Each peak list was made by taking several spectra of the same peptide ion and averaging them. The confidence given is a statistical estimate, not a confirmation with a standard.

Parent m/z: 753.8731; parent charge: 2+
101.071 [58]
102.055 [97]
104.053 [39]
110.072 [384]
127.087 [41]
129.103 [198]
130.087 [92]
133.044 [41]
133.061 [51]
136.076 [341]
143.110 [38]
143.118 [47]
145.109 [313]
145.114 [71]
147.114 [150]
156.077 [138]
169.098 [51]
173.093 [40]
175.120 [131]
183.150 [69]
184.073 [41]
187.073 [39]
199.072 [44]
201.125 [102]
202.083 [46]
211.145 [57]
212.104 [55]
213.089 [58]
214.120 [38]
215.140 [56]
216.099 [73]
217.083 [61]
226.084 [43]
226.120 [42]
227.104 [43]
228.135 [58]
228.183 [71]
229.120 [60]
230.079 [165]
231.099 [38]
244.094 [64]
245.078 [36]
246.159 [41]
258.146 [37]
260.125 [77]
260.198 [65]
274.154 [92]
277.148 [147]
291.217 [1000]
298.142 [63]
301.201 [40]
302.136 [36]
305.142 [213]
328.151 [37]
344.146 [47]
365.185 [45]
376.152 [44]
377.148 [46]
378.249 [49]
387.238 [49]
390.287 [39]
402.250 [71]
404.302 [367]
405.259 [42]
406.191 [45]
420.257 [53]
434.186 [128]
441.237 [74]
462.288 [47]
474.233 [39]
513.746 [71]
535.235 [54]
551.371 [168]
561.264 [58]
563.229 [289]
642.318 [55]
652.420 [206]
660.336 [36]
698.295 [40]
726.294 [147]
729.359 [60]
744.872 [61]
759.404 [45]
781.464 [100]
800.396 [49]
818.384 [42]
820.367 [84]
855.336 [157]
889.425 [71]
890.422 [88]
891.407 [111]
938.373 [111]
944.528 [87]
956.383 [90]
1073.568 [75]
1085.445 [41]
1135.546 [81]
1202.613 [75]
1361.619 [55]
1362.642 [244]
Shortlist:
- (itraq4)-C(cam)EEYETFLK(itraq4), 99%
PTMs: an iTRAQ 4-plex tag on the N-terminus, carbamidomethylation on C1 and an iTRAQ 4-plex tag on K9 | Elemental formula: C62[13C]6H103N13[15N]2O21S | Calculated monoisotopic mass: 1505.7316 Da | Share of listed intensity explained: 47% | Residues the ladder does not order: none
Ion assignments: imm(E) 102.055, imm(C(cam)) 133.044, imm(Y) 136.076, cleaved tag 145.109, internal ET-H2O 213.089, internal ET 231.099, a_1 277.148, y_1 291.217, b_1 305.142, y_2 404.302, a_2 406.191, b_2 434.186, a_3 535.235, y_3 551.371, b_3 563.229, y_4 652.420, a_4 698.295, b_4 726.294, prec-H2O++ 744.872, y_5 781.464, b_5 855.336, b_6-H2O 938.373, y_6 944.528, b_6 956.383, y_7 1073.568, b_7-H2O 1085.445, y_8 1202.613

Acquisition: organism=Plasmodium falciparum. The method of fragmentation was HCD.